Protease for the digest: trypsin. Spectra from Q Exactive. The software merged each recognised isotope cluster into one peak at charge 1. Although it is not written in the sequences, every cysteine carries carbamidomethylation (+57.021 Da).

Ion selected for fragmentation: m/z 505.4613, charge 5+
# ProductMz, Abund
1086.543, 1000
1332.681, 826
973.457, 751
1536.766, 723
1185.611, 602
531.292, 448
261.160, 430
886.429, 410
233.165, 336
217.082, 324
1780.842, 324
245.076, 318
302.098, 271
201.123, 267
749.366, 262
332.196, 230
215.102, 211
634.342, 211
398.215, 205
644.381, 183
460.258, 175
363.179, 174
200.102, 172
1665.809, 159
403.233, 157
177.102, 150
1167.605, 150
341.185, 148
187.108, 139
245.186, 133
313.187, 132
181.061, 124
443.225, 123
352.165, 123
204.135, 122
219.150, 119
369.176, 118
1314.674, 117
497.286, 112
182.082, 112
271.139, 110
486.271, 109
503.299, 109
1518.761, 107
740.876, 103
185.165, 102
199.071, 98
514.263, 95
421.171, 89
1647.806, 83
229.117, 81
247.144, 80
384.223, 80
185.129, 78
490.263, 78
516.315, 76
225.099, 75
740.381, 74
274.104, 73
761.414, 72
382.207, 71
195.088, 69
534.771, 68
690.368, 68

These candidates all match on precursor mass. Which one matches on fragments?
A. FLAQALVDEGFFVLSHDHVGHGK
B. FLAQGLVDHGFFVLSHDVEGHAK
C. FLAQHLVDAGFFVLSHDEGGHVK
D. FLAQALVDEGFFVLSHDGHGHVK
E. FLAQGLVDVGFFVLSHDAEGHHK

Candidate A, FLAQALVDEGFFVLSHDHVGHGK.

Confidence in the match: 99%
Peak annotations: 204.14 y2; 398.22 y4; 497.29 y5; 634.34 y6; 749.37 y7; 886.43 y8; 973.46 y9; 1086.54 y10; 1185.61 y11; 1332.68 y12; 740.38 y13(2+); 1536.77 y14; 1665.81 y15; 1780.84 y16; 261.16 b2; 332.20 b3; 460.26 b4; 531.29 b5; 644.38 b6; 187.11 y2-NH3; 534.77 y10-H2O(2+); 1167.61 y11-H2O; 1314.67 y12-H2O; 1518.76 y14-H2O; 1647.81 y15-H2O; 443.23 b4-NH3; 514.26 b5-NH3; 233.17 a2; 503.30 a5; 185.13 internal LA; 195.09 internal GH; 200.10 internal AQ; 201.12 internal LS; 215.10 internal VD; 217.08 internal DE-CO; 219.15 internal FV-CO; 225.10 internal SH; 245.08 internal DE; 247.14 internal FV; 271.14 internal AQA; 302.10 internal DEG; 313.19 internal LAQ; 352.17 internal GFF; 384.22 internal LAQA; 740.88 y13(2+) iso1